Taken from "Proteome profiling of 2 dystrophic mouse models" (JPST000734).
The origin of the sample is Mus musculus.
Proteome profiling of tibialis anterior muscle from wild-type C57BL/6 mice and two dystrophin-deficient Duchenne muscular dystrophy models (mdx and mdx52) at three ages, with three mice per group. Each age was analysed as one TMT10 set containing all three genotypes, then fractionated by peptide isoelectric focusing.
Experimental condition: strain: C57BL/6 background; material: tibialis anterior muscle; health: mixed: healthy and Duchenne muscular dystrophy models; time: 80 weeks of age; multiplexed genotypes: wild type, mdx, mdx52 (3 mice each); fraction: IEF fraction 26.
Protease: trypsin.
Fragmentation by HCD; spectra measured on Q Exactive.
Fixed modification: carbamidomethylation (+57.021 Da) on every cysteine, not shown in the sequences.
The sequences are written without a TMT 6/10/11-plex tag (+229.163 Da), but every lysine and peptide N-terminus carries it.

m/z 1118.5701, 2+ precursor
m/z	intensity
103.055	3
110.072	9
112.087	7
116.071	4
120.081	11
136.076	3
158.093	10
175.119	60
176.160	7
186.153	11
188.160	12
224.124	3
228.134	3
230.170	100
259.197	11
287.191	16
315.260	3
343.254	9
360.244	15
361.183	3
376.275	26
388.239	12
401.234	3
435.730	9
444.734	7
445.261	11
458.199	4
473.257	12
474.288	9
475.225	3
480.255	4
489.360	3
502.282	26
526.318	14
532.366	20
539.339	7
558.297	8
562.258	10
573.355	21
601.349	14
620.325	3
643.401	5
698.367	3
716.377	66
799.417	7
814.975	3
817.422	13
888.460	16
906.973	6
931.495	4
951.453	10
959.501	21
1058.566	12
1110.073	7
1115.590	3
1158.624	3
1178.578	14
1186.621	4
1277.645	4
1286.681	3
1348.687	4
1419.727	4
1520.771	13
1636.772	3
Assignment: none found